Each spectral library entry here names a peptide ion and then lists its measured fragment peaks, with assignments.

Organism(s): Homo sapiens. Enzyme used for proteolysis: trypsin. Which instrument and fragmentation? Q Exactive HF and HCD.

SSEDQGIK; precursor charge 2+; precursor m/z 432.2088
776.380   14.7 y7
691.318   13.5
689.344   45.8 y6
685.314   32.7
560.303   33.9 y5
500.279   12.3
445.277   12.0 y4
430.156   10.6 internal EDQG
370.106   32.6
342.111   40.0
317.218   13.3 y3
304.161   8.3
260.196   16.1 y2
230.114   11.6
219.133   11.6
201.123   13.5
189.087   13.3
185.164   9.0
175.119   15.2
175.071   13.4 b2
159.113   23.3
147.113   60.7 y1
147.077   54.7 a2
143.118   92.3
137.045   9.7
136.076   12.1
130.086   51.1 y1-NH3
130.050   9.1
129.102   100.0 y1-H2O
129.066   15.1
120.081   12.8
116.071   8.0
110.072   25.9
102.055   37.4 E immonium
101.071   30.8 Q immonium
Confidence: high

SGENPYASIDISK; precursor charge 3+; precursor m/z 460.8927
807.432   11.7
734.415   4.2
733.402   7.8 y7
694.351   100.0
662.374   3.3 y6
508.286   13.1
491.259   3.5
485.201   3.5 b5
468.173   7.5 b5-NH3
388.146   9.5 b4
387.188   3.3 internal ASID
359.030   8.3
349.149   8.6
347.227   3.2 y3
316.152   7.0 internal SID
278.153   2.5
262.118   21.0
240.134   4.5
234.144   12.4 y2
227.175   7.1
216.115   2.4
205.096   17.8
201.123   9.4
199.181   50.5
188.070   3.3
187.071   3.7
175.119   9.9
173.128   11.4
159.091   3.6
159.077   2.4
147.113   4.4 y1
145.061   8.2 b2
143.118   4.4
136.076   49.5 Y immonium
130.086   4.7 y1-NH3
129.103   21.4 y1-H2O
120.081   3.7
112.087   2.4
110.072   3.2
102.056   3.3 E immonium
Confidence: high

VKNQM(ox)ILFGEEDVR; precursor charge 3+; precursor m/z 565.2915
1016.547   3.2
964.466   9.0 y8
903.479   38.7
851.389   62.4 y7
843.463   2.5
816.444   2.7
730.392   16.5 b6
713.365   3.5 b6-NH3
704.321   66.4 y6
702.400   3.7 a6
701.419   3.6
659.317   3.9
658.301   3.2
647.296   8.5 y5
641.285   2.6
617.302   13.0 b5
603.328   3.5
600.278   3.7 b5-NH3
553.308   7.8 b5-CH4SO
545.224   6.3
518.257   15.4 y4
517.227   2.6
503.224   3.5 internal NQM(ox)I
458.334   2.4
454.241   2.5
446.149   6.5
390.143   10.6 internal NQM(ox)
389.214   7.4 y3
365.698   2.8 b6++
359.265   8.4
351.701   9.9
343.190   6.5
319.703   3.7
309.158   9.0 b5++
300.644   2.7 b5-NH3++
279.134   100.0
277.157   7.4
274.187   84.0 y2
272.171   2.9
268.644   3.1
257.161   2.6 y2-NH3
245.076   2.2 internal ED
244.093   3.1
243.108   3.7 internal NQ
233.165   5.6
233.129   2.4
228.172   2.2 b2
227.175   9.4 internal IL
213.087   2.3
205.097   3.4 internal FG
199.181   43.1 internal IL-CO
189.069   7.2
187.108   2.9
187.071   3.4 internal GE
175.119   20.1 y1
173.129   2.2
159.076   2.2 internal GE-CO
158.092   3.7 y1-NH3
147.113   10.1
136.075   4.7
130.086   6.6
129.102   23.4
120.081   62.2 F immonium
102.055   6.5 E immonium
Confidence: high

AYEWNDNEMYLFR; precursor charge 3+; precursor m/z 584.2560
1201.511   3.0
927.543   3.3
916.559   3.0
908.474   12.9
858.416   11.3 y6
840.407   4.0 y6-H2O
815.505   3.1
809.414   23.3
731.375   3.5
729.377   38.7 y5
684.441   3.3
662.344   10.4
642.220   3.7
598.334   87.6 y4
571.357   6.4
549.264   10.8
435.271   44.2 y3
418.246   3.3 y3-NH3
416.156   3.2 internal WND
412.160   3.3
399.129   2.6
364.150   10.1 b3
360.227   3.5
349.206   3.5
342.089   2.9
322.187   30.1 y2
316.127   2.9 internal EW
305.161   16.7 y2-NH3
298.118   10.5 internal EW-H2O
295.112   4.0 internal MY
293.111   2.6 internal YE
288.134   3.7 internal EW-CO
277.154   6.5 internal YL
272.174   3.8
270.123   7.8
267.116   6.5 internal MY-CO
265.118   2.8 internal YE-CO
261.159   22.4 internal LF
249.160   9.4 internal YL-CO
235.107   26.6 b2
233.164   22.5 internal LF-CO
230.077   6.9 internal ND
215.138   3.2
207.113   64.0 a2
193.097   2.9
190.097   9.1
177.102   2.6
175.119   40.0 y1
170.060   7.2
159.091   21.8 W immonium
158.093   6.9 y1-NH3
157.060   3.7
147.113   3.9
143.118   2.8
136.076   100.0 Y immonium
132.081   3.9
130.065   10.4
129.102   4.0
120.081   34.8 F immonium
119.049   3.4
115.086   2.9
110.072   2.8
104.053   23.5 M immonium
102.055   11.7 E immonium
Confidence: high

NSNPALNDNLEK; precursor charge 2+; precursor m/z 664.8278
1183.656   9.6
1154.678   25.6
1083.620   42.0
1055.617   34.2
1042.500   28.6
1013.525   91.7 y9
916.476   35.5 y8
914.446   27.8
913.444   9.0
873.483   36.3
855.460   19.4
846.426   21.9
845.435   50.2 y7
741.399   10.1
732.350   47.0 y6
618.312   7.3 y5
607.811   6.9 y11++
547.260   7.8
507.265   32.0 y9++
503.281   11.6 y4
476.765   9.0
457.199   6.6
428.239   10.2
423.260   30.4
405.212   68.7
329.191   9.6
316.125   26.1 b3
299.100   8.8 b3-NH3
298.115   8.2 b3-H2O
276.154   9.4 y2
246.180   33.9
242.150   100.0
240.135   6.2
230.078   7.0 internal ND
228.135   5.9 internal LN
214.155   51.7
212.104   9.0 internal NP
202.082   97.2 b2
185.055   24.7 b2-NH3
184.072   8.0 b2-H2O
183.149   6.1
177.100   6.6
175.119   12.0
174.087   20.0 a2
172.072   36.3
171.113   7.7
169.097   27.1 internal PA
157.061   7.8
147.113   69.7 y1
141.102   6.7 internal PA-CO
136.075   22.1
130.086   40.4 y1-NH3
129.102   53.9 y1-H2O
129.066   6.5
115.050   8.8
101.071   7.2
Confidence: high